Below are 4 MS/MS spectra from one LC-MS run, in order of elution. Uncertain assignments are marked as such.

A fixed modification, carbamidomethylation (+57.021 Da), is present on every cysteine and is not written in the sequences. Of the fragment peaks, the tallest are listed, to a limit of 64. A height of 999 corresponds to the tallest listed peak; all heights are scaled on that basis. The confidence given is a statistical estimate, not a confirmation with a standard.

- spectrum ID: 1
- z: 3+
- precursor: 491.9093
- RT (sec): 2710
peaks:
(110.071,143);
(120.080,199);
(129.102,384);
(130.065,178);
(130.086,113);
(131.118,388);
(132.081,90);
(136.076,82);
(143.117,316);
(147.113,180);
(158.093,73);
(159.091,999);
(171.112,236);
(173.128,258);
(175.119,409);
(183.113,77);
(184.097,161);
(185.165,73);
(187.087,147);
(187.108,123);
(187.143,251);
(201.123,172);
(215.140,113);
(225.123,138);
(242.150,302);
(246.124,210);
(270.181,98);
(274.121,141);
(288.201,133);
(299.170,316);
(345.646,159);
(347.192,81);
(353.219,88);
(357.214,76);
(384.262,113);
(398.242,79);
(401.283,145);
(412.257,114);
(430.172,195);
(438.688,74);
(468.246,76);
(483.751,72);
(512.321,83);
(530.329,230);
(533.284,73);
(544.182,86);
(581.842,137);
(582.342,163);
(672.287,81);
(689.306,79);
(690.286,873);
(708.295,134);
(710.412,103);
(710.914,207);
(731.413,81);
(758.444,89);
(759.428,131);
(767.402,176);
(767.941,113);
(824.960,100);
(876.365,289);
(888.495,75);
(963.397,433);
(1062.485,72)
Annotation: {"immonium W": 159.091, "y7": 690.286, "y9": 963.397, "y1-H2O": 129.102, "b3": 299.170, "b2": 242.150, "y8": 876.365, "y8-NH3++": 430.172, "y1": 147.113, "b7-NH3": 767.402, "y7++": 345.646, "b2-NH3": 225.123, "b4": 412.257, "y1-NH3": 130.086, "a4": 384.262, "internal GIV": 270.181, "internal QGIV": 398.242, "internal GIVS": 357.214, "y8++": 438.688}
Peptide: LQGIVSWGSGCAQ[Ammonia-loss]K, probability 70%

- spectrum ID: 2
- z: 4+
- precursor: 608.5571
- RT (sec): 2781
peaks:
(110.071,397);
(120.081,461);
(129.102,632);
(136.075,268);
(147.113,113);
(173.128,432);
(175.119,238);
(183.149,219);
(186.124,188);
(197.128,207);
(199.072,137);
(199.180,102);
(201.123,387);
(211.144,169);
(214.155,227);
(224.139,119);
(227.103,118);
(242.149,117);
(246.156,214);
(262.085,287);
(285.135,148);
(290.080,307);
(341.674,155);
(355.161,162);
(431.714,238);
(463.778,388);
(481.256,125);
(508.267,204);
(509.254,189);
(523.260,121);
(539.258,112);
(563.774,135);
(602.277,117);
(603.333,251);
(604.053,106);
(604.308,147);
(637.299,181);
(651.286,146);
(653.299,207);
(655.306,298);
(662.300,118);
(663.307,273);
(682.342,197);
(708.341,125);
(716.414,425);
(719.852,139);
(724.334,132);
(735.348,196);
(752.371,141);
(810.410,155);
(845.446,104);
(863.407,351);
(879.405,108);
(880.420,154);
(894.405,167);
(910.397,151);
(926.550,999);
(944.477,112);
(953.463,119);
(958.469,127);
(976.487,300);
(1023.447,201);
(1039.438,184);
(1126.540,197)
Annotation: none
Peptide: unknown

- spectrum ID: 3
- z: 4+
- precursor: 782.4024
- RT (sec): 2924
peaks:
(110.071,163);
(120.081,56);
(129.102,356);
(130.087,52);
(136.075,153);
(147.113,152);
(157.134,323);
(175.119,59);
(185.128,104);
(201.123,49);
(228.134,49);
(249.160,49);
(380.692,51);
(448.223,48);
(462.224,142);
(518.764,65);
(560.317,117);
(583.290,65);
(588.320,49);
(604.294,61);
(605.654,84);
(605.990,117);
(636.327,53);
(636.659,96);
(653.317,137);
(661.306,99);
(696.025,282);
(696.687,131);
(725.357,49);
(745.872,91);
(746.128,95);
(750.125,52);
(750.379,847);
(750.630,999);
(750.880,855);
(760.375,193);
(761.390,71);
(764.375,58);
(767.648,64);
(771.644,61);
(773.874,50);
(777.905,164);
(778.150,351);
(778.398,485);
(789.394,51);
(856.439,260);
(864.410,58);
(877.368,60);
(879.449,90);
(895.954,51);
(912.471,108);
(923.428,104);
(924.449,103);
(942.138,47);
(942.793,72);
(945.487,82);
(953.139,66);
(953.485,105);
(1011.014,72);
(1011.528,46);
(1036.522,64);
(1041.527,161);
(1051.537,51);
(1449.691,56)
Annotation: {"prec-NH3++++ 13C": 778.398, "y1-H2O": 129.102, "prec-NH3++++": 778.150, "a2": 157.134, "b7": 760.375, "prec-H2O++++": 777.905, "immonium H": 110.071, "immonium Y": 136.075, "y1": 147.113, "b8++": 462.224, "b12-H2O++": 653.317, "b8": 923.428, "b2": 185.128, "b6": 661.306, "y8": 879.449, "b10++": 583.290, "b9++": 518.764, "b9": 1036.522, "y13": 1449.691, "y1-NH3": 130.087, "b19-NH3++": 1051.537, "b7++": 380.692, "y14++": 789.394, "y13++": 725.357, "y5": 588.320}
Peptide: ALSDHHVYLEGTLLKPNMVT[Formyl]PGHACPIK, probability 35%

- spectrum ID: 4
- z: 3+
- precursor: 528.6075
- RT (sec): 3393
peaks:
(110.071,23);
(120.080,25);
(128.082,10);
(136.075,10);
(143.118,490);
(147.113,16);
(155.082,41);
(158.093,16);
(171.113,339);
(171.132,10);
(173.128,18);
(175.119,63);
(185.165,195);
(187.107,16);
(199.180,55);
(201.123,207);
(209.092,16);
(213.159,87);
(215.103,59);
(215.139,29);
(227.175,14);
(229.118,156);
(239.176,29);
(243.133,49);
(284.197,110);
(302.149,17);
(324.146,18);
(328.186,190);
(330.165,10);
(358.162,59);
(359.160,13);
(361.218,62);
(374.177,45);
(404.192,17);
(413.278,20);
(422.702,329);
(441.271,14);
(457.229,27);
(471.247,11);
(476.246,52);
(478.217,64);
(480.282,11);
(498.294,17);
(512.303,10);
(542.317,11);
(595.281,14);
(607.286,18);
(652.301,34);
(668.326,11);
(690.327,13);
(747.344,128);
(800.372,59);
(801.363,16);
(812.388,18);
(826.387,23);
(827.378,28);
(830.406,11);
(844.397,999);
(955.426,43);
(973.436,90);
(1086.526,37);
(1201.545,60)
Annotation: {"y8": 844.397, "a2": 143.118, "b2": 171.113, "y8++": 422.702, "internal DL-CO": 201.123, "internal VL-CO": 185.165, "internal LVD": 328.186, "internal DL": 229.118, "y7": 747.344, "b3": 284.197, "y9": 973.436, "internal VL": 213.159, "y9-H2O++": 478.217, "y1": 175.119, "y3": 361.218, "y11": 1201.545, "internal DLE": 358.162, "internal VD": 215.103, "y4": 476.246, "internal LE": 243.133, "y7++": 374.177, "y9-H2O": 955.426, "internal PG": 155.082, "y10": 1086.526, "internal LE-CO": 215.139, "y8-NH3": 827.378, "internal VDLE": 457.229, "y8-H2O": 826.387, "y5": 607.286, "b5": 498.294, "y1-NH3": 158.093, "internal SV": 187.107, "internal LVDL": 441.271, "y6": 690.327, "b5-H2O": 480.282}
Peptide: AVLVDLEPGT[Dehydrated]MDSVR, probability 90%

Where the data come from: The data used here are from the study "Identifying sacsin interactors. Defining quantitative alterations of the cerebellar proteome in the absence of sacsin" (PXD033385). The study covers Homo sapiens and Mus musculus. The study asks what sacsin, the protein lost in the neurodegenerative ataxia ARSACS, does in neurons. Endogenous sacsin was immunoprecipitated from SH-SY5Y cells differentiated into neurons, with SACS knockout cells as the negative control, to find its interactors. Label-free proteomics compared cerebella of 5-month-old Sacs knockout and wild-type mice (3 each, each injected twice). Recorded for this sample: strain: C57BL/6; material: cerebellum; genotype: wild type; extract: whole tissue lysate (8 M urea); method: Orbitrap Exploris 480. Digestion: trypsin. Precursor fragmentation: HCD.